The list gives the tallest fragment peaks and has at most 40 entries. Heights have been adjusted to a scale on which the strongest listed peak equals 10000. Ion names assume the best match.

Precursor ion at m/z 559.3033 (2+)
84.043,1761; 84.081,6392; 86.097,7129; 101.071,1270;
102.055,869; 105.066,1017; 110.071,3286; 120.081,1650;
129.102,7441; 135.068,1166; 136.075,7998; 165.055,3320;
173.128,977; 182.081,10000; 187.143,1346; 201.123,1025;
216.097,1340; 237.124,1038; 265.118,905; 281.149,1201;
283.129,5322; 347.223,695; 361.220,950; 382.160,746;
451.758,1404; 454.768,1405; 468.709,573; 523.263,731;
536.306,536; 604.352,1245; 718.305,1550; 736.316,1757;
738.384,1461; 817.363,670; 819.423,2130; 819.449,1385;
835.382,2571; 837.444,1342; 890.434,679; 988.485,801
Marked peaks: y1 +Y 182.08, y2 +V 281.15, y8^2 451.76, b2 +SQ 216.10, b5 +HGL 523.26, b7 +SK 738.38, b8 +V 837.44, b8-H2O 819.45, LS-CO internal 173.13, LS internal 201.12, Imm-Q-NH3 84.04, Imm-K-NH3 84.08, Imm-L/I 86.10, Imm-Q 101.07, Imm-H 110.07, Imm-Y 136.08
Call: SQHGLSKVVY
Estimated confidence: near certain
Alternative assignments: none close
Modified residues: none; Elemental formula: C50H80N14O15; Error: -0.6 ppm; Cleavages seen: 5 of 9; From protein: Hyccin (HYCC1, Q9BYI3); Precursor neutral mass: 1116.592 Da

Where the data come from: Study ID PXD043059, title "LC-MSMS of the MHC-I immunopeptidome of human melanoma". Source organism: Homo sapiens. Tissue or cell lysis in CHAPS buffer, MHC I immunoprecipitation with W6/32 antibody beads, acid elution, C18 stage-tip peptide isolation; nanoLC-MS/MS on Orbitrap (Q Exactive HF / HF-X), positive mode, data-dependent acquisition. No enzymatic digestion preceded the measurement of these peptides.